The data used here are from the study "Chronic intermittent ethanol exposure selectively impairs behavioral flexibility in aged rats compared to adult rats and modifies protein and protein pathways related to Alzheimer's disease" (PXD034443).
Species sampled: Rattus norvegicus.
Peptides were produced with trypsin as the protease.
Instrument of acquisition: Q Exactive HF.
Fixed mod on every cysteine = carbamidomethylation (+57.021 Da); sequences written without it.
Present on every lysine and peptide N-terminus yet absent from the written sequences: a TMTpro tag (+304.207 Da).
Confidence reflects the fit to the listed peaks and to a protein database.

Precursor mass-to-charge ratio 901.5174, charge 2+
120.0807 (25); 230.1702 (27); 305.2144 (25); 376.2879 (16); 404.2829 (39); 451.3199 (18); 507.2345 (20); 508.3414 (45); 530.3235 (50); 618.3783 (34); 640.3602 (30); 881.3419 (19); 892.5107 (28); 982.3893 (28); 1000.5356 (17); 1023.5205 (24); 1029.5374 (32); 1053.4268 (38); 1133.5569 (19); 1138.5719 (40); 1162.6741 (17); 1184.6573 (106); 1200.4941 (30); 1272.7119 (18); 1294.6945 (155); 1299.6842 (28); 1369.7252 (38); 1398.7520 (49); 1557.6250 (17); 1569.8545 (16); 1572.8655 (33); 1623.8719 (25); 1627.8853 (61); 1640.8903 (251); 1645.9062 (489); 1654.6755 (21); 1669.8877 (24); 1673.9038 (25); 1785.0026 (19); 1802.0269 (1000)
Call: VVDALGNAIDGK plus a sodium ion in place of a proton (+21.982 Da), site not determined
Posterior probability: 0.90
Labelled peaks:
305.2144 → intact tag
376.2879 → a1+
404.2829 → b1+
451.3199 → y1+
508.3414 → y2+
618.3783 → b3+
892.5107 → parent-H2O++
1000.5356 → y7+
1184.6573 → y9+
1294.6945 → b10+
1299.6842 → y10+
1398.7520 → y11+
1802.0269 → parent+